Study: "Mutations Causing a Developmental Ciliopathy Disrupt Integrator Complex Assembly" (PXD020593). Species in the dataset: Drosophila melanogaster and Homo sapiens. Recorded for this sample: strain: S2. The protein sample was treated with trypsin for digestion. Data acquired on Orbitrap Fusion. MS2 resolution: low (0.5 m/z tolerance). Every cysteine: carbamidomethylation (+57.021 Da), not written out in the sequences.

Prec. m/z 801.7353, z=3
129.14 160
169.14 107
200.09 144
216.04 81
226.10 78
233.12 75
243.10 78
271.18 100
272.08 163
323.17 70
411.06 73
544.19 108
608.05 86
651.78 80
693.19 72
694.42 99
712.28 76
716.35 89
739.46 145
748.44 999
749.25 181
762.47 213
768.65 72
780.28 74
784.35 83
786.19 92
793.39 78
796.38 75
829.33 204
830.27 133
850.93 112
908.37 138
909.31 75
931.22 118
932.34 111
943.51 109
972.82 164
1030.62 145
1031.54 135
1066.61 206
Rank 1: SQAQEPAPVPPQLESQSQTQPR [highly likely, 90%]
PTMs: none | Molecular formula: C101H163N31O37 | Theoretical neutral mass: 2402.1826 Da | Precursor error: +0.6 ppm | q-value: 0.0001 | Protein: Nibrin (nbs, Q9VT40) | Location: 595-616 | Protein's organism: Drosophila melanogaster | Measured neutral mass: 2402.184 Da
Identified fragments: 272.08 -> y2, 716.35 -> y6, 651.78 -> y11 2+, 748.44 -> y13 2+, 216.04 -> b2, 544.19 -> b5, 712.28 -> b7, 908.37 -> b9, 780.28 -> b15 2+, 1066.61 -> b20 2+, 739.46 -> y13-H2O 2+, 909.31 -> b9 M+1